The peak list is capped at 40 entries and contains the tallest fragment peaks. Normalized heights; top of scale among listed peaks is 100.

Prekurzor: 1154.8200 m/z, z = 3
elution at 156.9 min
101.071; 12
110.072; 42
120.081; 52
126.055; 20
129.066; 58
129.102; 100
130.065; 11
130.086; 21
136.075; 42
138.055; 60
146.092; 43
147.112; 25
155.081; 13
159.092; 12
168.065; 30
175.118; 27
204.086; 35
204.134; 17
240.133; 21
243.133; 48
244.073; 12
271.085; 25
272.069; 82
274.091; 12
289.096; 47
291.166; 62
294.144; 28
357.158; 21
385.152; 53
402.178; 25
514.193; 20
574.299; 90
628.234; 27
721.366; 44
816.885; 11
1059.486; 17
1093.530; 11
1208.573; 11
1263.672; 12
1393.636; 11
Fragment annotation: 147.11 [y1 +K], 204.13 [y2 +G], 291.17 [y3 +S], 574.30 [y5 +PW], 721.37 [y6 +F], 1093.53 [y9 +KED], 1393.64 [y11 +WN], 816.89 [y14²⁺ +PAA], 289.10 [b2 +QC(+57.02)], 402.18 [b3 +L], 129.10 [y1-H2O], 130.09 [y1-NH3], 271.09 [b2-H2O], 272.07 [b2-NH3], 385.15 [b3-NH3], 514.19 [b4-NH3], 628.23 [b5-H2O], 101.07 [a1], 129.07 [int(AG)], 240.13 [int(PAA)], 243.13 [int(LE)], 120.08 [Imm-F], 136.08 [Imm-Y], 159.09 [Imm-W]
Assignment: QC(+57.02)LEDSDAGASNEYDSSPAAWNKEDFPWSGK isolated at M+1 (55%); else QC(+57.02)LEDSDAGASN(+0.98)EYDSSPAAWNKEDFPWSGK (25%); else QC(+57.02)LEDSDAGASNEYDSSPAAWN(+0.98)KEDFPWSGK (10%)
Protein: ATP-dependent DNA helicase Q1 (RECQL, P46063)
Residues: 48-78
Measured neutral mass: 3461.438 Da (M+1 peak)

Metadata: Organism: Homo sapiens. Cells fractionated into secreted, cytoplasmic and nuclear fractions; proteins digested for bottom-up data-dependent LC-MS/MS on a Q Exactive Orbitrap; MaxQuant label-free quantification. Protease: trypsin. MS2 fragmentation method: HCD.